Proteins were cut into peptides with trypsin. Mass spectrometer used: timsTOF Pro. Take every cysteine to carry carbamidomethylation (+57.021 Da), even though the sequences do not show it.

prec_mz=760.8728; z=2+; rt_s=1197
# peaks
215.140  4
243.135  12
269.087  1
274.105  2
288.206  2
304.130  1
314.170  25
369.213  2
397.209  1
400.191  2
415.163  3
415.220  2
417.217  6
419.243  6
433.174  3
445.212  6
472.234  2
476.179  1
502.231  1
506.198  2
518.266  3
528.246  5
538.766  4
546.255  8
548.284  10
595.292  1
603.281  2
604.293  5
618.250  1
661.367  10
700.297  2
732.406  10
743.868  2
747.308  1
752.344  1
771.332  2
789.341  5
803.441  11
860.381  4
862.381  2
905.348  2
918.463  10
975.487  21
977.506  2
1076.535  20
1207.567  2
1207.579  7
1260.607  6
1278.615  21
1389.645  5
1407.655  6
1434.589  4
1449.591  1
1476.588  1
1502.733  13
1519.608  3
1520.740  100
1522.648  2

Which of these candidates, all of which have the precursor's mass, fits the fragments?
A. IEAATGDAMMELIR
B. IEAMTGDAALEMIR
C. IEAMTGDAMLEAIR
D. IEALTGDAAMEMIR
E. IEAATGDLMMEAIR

B = IEAMTGDAALEMIR. Totals of matched b and y ions: 9 for A, 21 for B, 17 for C, 9 for D and 7 for E.

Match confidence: 99%
Peak annotations:
288.21	y2
419.24	y3
548.28	y4
661.37	y5
732.41	y6
803.44	y7
918.46	y8
975.49	y9
1076.54	y10
538.77	y10(2+)
1207.58	y11
604.29	y11(2+)
1278.62	y12
1407.66	y13
243.14	b2
314.17	b3
445.21	b4
546.26	b5
603.28	b6
789.34	b8
860.38	b9
595.29	y11-H2O(2+)
1260.61	y12-H2O
1389.65	y13-H2O
528.25	b5-H2O
700.30	b7-H2O
771.33	b8-H2O
215.14	a2
417.22	a4
518.27	a5
1520.74	parent
274.11	int. TGD
304.13	int. AMT
433.17	int. EAMT